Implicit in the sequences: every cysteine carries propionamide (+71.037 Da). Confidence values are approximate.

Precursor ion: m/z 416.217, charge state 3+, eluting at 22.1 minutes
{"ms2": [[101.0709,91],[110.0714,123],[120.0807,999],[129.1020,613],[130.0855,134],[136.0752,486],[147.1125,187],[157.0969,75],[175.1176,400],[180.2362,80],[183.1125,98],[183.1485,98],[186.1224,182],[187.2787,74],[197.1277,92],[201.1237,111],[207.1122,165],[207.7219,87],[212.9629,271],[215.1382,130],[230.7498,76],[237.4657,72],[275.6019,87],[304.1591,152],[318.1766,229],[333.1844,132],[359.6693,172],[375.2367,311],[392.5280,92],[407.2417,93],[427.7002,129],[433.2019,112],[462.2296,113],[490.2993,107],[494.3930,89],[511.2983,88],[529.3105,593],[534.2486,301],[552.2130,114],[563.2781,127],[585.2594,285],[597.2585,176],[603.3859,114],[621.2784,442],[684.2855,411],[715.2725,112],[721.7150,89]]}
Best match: KFVPGPSTEER
Assignment confidence: high
Modified residues: none | Formula: C55H87N15O18 | Theoretical neutral mass: 1245.6354 Da | Share of listed intensity explained: 40% | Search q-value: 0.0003 | Source protein: Thiamine-triphosphatase (THTPA, Q8MKF1) | Organism: Bos taurus | Precursor neutral mass: 1245.629 Da | Stretches of unproven order: K1-V3, P4-G5
Assigned peaks:
  120.0807 F immonium
  529.3105 b5
  621.2784 y5
  175.1176 y1
  375.2367 b3
  534.2486 y4
  359.6693 y6^2
  304.1591 y2
  427.7002 y8-H2O^2
  433.2019 y3
  511.2983 b5-H2O

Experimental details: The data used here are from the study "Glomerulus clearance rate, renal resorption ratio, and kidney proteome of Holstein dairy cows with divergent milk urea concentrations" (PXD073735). Sample: Bos taurus. Sample details: strain: German Holstein; material: kidney cortex and medulla; medium: total mixed ration, 15% crude protein. Peptides were generated by digestion with trypsin. The data come from Q Exactive HF.